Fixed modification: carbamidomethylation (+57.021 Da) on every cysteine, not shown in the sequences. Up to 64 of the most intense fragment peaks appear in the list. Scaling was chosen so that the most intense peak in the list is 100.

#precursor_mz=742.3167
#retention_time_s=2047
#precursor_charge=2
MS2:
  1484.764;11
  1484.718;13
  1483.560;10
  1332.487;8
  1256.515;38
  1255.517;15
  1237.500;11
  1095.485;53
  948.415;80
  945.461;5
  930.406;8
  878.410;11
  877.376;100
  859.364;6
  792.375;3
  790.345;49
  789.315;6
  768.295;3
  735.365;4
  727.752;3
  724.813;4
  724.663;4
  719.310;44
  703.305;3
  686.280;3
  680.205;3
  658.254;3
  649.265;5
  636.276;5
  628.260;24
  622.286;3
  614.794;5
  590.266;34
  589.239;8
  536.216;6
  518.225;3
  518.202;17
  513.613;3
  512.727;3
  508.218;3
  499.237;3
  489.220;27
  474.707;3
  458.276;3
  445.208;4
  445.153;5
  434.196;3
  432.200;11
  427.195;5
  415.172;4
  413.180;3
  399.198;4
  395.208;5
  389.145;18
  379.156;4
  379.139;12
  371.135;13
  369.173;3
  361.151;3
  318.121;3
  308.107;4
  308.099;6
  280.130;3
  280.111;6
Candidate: EVCFASAETGPCR
Confidence: 0.99
Modified residues: only the fixed ones | Error: -2.9 ppm | Intensity explained: 73% | Backbone bonds with an ion: 9 of 12 | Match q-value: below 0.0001 | Stretches of unproven order: E1-V2, P11-R13
Labelled peaks:
y3: 432.200
y4: 489.220
y5: 590.266
y6: 719.310
y7: 790.345
y8: 877.376
y9: 948.415
y9(2+): 474.707
y10: 1095.485
y11: 1255.517
y11(2+): 628.260
b3: 389.145
b4: 536.216
y2-17: 318.121
y3-17: 415.172
y8-18: 859.364
y9-18: 930.406
y11-18: 1237.500
b3-18: 371.135
b4-18: 518.202
b5-18: 589.239
a3: 361.151
a4: 508.218
int CF-28: 280.111
int CF: 308.107
int CFA: 379.139

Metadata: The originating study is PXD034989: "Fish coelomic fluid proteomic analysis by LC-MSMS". Enzyme: trypsin. MS used: timsTOF Pro.